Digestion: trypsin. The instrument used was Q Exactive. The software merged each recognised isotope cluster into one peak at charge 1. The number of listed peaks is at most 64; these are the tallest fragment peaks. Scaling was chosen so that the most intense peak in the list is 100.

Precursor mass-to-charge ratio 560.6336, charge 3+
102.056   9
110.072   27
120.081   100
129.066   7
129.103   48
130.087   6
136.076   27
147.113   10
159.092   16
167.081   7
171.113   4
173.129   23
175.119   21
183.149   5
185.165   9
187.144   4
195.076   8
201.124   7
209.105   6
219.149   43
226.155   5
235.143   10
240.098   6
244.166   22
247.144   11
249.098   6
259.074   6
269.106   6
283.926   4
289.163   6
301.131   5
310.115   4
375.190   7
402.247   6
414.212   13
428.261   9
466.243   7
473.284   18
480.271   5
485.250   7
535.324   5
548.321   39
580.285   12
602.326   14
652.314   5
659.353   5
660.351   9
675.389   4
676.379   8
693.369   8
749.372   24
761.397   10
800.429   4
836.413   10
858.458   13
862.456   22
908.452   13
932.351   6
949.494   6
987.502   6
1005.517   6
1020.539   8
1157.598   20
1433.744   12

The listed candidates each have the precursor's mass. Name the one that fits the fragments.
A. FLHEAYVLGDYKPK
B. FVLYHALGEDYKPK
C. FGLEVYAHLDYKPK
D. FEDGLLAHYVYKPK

B - FVLYHALGEDYKPK.

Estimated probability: 99%
Fragment assignments: 102.056 [E immonium]; 110.072 [H immonium]; 120.081 [F immonium]; 129.103 [y1-H2O]; 130.087 [y1-NH3]; 136.076 [Y immonium]; 147.113 [y1]; 171.113 [internal-LG]; 209.105 [internal-HA]; 219.149 [a2]; 226.155 [y2-H2O]; 244.166 [y2]; 247.144 [b2]; 301.131 [internal-YH]; 414.212 [internal-LYH]; 466.243 [y8-H2O^2]; 485.250 [internal-LYHA]; 535.324 [y4]; 652.314 [y11-NH3^2]; 660.351 [b5]; 836.413 [y7]; 949.494 [y8]; 1020.539 [y9]; 1157.598 [y10]; 1433.744 [y12]